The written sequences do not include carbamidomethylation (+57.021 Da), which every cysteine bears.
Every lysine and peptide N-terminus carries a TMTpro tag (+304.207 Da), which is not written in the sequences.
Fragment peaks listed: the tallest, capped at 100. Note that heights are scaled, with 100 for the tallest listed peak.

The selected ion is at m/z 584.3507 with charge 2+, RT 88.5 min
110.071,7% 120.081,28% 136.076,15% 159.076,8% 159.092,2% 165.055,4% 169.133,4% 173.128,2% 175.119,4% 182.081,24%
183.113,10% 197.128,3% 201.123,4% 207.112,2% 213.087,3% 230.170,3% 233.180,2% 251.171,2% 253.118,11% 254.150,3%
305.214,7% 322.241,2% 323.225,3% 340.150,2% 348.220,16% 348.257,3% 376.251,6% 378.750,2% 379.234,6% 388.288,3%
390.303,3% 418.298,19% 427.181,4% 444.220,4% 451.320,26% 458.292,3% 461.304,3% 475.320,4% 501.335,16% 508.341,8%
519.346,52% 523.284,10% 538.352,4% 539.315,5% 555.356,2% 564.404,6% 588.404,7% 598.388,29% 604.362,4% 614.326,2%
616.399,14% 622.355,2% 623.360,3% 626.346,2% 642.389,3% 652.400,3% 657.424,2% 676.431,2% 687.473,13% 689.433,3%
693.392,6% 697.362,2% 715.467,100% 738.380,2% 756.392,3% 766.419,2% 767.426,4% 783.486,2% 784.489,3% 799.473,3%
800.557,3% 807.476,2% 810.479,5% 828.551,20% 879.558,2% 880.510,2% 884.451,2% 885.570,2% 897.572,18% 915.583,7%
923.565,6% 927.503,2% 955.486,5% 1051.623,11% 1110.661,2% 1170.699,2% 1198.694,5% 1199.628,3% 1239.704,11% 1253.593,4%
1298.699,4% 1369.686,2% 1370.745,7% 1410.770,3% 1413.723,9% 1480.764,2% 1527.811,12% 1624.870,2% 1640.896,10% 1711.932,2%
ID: ITPVLSAY (very strong, 99%)
Modifications: only the fixed ones
Precursor mass error: -0.3 ppm
Cleavages seen: 7 of 7
Protein: Tripartite motif-containing protein 46 (Trim46, A0A0G2JXN2)
Residues: 260-267
Taxon: Rattus norvegicus
Peptide ends: one end was not made by the enzyme
Order not shown by the fragments: none
What each peak is:
136.076,imm Y
159.076,internal SA
169.133,internal PV-CO
173.128,internal LS-CO
182.081,y1
183.113,internal LS-H2O
197.128,internal PV
201.123,internal LS
253.118,y2
305.214,tag ion
340.150,y3
390.303,a1
418.298,b1
501.335,b2-H2O
519.346,b2
588.404,a3
598.388,b3-H2O
616.399,b3
687.473,a4
715.467,b4
800.557,a5
828.551,b5
897.572,b6-H2O
915.583,b6

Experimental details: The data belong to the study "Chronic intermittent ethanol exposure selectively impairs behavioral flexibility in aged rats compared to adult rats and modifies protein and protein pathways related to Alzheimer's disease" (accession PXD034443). Sample source (organism): Rattus norvegicus. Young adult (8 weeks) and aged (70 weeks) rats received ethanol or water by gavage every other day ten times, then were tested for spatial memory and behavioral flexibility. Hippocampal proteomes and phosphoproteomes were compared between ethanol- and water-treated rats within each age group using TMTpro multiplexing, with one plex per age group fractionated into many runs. Digestion enzyme: trypsin. MS/MS acquired on Q Exactive HF.